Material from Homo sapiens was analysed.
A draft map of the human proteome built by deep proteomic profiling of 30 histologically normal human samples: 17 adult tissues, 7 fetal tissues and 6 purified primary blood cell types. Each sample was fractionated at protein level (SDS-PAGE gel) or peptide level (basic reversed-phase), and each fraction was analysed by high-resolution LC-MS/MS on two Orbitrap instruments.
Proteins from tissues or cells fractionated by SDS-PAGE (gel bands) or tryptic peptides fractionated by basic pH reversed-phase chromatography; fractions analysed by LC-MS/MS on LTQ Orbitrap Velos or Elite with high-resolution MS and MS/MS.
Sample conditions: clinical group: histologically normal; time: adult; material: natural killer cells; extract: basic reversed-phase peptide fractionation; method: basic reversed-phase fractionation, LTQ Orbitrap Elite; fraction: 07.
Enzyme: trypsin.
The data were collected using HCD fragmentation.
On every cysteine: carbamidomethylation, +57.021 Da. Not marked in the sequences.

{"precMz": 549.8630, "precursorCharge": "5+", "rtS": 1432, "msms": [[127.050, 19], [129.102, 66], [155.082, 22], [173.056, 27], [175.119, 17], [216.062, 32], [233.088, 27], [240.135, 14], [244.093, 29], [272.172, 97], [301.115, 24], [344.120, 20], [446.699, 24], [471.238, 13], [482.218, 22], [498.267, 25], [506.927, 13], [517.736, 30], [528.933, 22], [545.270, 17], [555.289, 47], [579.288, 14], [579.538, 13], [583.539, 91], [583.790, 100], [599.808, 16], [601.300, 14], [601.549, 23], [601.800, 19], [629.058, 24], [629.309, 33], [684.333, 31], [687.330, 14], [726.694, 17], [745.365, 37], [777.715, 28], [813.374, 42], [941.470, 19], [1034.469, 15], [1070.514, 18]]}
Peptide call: (carb)-GDQAPGHDREAEAAVKEKEEGPEPR
Conf.: 0.99
Mods: carbamylation on the N-terminus | Molecular formula: C112H177N37O44 | Calculated monoisotopic mass: 2744.2750 Da | Matched intensity: 38% | Bonds covered: 13 of 24 | Protein match: Synaptotagmin-like protein 1 (SYTL1, Q8IYJ3) | Residues: 114-138 | Taxon: Homo sapiens | Observed mass: 2744.279 Da | Residues the ladder does not order: G1-D2, G6-V15, P22-E23
Peak labels: 175.12: y1 | 272.17: y2 | 498.27: y4 | 555.29: y5 | 684.33: y6 | 813.37: y7 | 941.47: y8 | 471.24: y8^2 | 1070.51: y9 | 599.81: y10^2 | 745.37: y20^3 | 777.72: y21^3 | 216.06: b2 | 344.12: b3